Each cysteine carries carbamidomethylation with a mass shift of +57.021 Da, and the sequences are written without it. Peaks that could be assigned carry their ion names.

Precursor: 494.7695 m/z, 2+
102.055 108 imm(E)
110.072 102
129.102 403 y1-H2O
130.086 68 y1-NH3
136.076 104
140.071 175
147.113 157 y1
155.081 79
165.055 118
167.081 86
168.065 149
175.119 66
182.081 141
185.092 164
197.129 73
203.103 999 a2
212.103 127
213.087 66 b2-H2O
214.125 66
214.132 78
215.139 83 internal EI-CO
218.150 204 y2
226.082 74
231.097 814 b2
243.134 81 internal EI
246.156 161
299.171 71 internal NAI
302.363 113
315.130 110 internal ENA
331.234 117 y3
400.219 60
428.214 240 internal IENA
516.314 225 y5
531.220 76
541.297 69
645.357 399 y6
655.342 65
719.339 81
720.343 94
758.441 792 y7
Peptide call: TEIENAIAK (prob. 99%)
Molecular formula: C42H73N11O16
Precursor error: +0.8 ppm
Share of listed intensity explained: 68%
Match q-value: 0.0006
Protein: Dot/Icm T4SS effector RavY (ravY, A0AAN5PEV5)
Residues: 23-31
Protein's organism: Legionella pneumophila

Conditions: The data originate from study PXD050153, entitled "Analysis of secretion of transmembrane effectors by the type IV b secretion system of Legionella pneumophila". The sample was obtained from Legionella pneumophila. The peptides come from proteins digested with trypsin. For these measurements the instrument was Q Exactive and fragmentation was done by HCD.